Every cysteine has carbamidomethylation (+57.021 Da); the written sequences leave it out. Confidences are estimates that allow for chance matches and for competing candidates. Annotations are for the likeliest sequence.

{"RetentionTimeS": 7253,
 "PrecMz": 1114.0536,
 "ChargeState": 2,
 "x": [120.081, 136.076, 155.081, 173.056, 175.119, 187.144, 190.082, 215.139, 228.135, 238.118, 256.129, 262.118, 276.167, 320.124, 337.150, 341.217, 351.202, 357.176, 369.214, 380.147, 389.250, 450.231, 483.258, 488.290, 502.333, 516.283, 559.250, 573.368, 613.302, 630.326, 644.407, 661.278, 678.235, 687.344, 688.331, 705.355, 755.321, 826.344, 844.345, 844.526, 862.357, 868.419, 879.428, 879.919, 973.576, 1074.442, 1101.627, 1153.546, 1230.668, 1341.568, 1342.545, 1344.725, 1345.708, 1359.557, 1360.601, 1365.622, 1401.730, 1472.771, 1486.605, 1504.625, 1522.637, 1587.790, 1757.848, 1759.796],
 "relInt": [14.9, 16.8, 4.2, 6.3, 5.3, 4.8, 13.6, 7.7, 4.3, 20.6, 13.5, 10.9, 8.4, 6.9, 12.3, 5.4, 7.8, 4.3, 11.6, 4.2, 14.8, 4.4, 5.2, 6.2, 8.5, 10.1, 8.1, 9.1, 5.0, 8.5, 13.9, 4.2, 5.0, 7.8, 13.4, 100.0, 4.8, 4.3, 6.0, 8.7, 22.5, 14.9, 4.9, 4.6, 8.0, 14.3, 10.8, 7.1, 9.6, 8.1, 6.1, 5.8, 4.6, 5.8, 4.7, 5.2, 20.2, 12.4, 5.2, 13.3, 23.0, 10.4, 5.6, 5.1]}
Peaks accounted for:
immonium F 120.081
immonium Y 136.076
y1 175.119
a2 187.144
b2 215.139
y2 276.167
int(TYD) 380.147
y3 389.250
y4 502.333
y5 573.368
y6 644.407
b6 755.321
y8 844.526
y9 973.576
y10 1101.627
y11 1230.668
y12 1344.725
y13 1401.730
y14 1472.771
y15 1587.790
Candidates:
1. LTYDFDAGNEQESIAALLTR (confidence 0.99)
Calculated monoisotopic mass: 2226.0804 Da | Precursor mass error: +5.5 ppm | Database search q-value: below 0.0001 | Order taken from the database: L1-T2, Y3-F5, S13-I14
Likely co-fragmented peptide: ALGEGMSTDPDPSTYPGTLFNG [z=2] - y2 190.082, y3 337.150, y4 450.231, b6 559.250, y7 705.355, b9 862.357, y8 868.419, b11 1074.442, y11 1153.546, y13 1365.622, b15 1522.637

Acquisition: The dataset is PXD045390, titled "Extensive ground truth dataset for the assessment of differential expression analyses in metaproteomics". Enzyme used for proteolysis: trypsin. Spectra were acquired by HCD fragmentation; the instrument was Orbitrap Exploris 480.